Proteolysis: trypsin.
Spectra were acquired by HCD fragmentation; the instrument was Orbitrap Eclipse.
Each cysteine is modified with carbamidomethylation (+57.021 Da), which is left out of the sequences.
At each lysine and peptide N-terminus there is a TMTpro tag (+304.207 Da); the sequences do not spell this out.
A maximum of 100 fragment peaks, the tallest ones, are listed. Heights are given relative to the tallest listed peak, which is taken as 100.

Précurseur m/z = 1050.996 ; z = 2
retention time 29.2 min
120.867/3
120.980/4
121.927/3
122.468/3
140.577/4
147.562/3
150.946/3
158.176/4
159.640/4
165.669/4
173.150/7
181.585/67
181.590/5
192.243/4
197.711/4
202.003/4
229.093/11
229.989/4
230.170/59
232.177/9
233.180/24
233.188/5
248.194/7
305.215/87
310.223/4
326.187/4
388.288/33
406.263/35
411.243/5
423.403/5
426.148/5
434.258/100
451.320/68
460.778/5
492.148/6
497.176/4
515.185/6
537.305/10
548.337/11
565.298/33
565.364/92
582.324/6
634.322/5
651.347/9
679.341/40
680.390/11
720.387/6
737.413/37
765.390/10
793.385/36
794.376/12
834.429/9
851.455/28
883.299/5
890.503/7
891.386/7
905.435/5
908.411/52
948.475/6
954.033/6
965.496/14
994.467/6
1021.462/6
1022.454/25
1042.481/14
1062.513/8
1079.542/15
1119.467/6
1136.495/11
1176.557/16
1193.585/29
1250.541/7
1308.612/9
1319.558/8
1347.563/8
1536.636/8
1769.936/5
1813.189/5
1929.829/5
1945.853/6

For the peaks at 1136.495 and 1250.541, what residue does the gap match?
gap=114.046; residue=asparagine (N); residue mass=114.043

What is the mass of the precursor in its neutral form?
That works out to 2099.977 Da: (m/z − 1.00728) × 2.

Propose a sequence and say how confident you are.
EMNNDNNNNGDNK
Match confidence: high

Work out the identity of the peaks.
434.258 b(1); 565.364 y(2); 305.215 intact tag; 451.320 y(1); 908.411 b(5); 679.341 b(3); 737.413 y(4); 793.385 b(4); 406.263 a(1); 565.298 b(2); 1193.585 y(8); 851.455 y(5); 1022.454 b(6); 1176.557 y(8)-NH3; 1079.542 y(7); 965.496 y(6); 1042.481 precursor-NH3^2; 1136.495 b(7); 548.337 y(2)-NH3; 680.390 y(3); 229.093 NN internal; 537.305 a(2); 765.390 a(4); 651.347 a(3); 834.429 y(5)-NH3; 1308.612 y(9); 1536.636 b(11); 1062.513 y(7)-NH3; 1347.563 b(9)-NH3; 1250.541 b(8); 891.386 b(5)-NH3; 948.475 y(6)-NH3; 1119.467 b(7)-NH3; 720.387 y(4)-NH3

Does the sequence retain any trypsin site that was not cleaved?
The peptide contains none.

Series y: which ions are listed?
y1, y2, y3, y4, y5, y6, y7, y8 and y9.